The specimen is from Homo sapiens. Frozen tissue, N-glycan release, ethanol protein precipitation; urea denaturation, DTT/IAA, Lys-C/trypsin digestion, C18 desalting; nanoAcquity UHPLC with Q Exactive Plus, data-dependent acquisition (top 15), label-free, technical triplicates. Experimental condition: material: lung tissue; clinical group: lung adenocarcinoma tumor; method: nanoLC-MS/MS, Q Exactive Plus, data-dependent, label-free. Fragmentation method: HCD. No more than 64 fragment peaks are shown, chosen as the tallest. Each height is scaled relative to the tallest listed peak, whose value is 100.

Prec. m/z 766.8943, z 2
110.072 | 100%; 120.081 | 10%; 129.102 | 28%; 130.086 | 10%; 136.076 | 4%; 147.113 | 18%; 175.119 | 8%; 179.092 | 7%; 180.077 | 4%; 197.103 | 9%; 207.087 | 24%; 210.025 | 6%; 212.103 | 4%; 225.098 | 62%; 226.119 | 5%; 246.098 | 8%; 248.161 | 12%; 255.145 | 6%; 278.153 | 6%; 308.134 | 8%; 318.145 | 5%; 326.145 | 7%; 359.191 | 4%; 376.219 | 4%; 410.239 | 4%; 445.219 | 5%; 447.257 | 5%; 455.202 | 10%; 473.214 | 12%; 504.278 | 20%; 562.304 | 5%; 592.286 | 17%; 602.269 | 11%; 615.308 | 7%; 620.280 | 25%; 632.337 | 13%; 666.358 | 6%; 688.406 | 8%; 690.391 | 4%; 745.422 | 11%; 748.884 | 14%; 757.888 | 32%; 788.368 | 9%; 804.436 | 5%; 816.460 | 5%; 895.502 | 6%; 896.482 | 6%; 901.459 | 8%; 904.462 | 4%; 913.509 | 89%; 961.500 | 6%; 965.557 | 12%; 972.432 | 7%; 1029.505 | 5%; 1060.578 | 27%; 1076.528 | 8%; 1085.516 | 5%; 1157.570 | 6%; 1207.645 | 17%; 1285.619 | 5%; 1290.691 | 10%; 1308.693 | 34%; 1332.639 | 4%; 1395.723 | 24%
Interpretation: HSTFFPALQGAQTK (99%)
Mods: none
Calculated monoisotopic mass: 1531.7783 Da
Precursor error: -2.8 ppm
Intensity explained: 83%
Cleavages seen: 13 of 13
Measured neutral mass: 1531.774 Da
Ion assignments: {"110.072": "immonium H", "120.081": "immonium F", "129.102": "y1-H2O", "130.086": "y1-NH3", "147.113": "y1", "197.103": "a2", "207.087": "b2-H2O", "225.098": "b2", "248.161": "y2", "308.134": "b3-H2O", "326.145": "b3", "359.191": "y3-NH3", "376.219": "y3", "410.239": "internal PALQ", "445.219": "a4", "447.257": "y4", "455.202": "b4-H2O", "473.214": "b4", "504.278": "y5", "592.286": "a5", "602.269": "b5-H2O", "615.308": "y6-NH3", "620.280": "b5", "632.337": "y6", "745.422": "y7", "757.888": "parent-H2O²⁺", "788.368": "b7", "816.460": "y8", "895.502": "y9-H2O", "896.482": "y9-NH3", "901.459": "b8", "913.509": "y9", "1029.505": "b9", "1060.578": "y10", "1157.570": "b11", "1207.645": "y11", "1285.619": "b12", "1290.691": "y12-H2O", "1308.693": "y12", "1395.723": "y13"}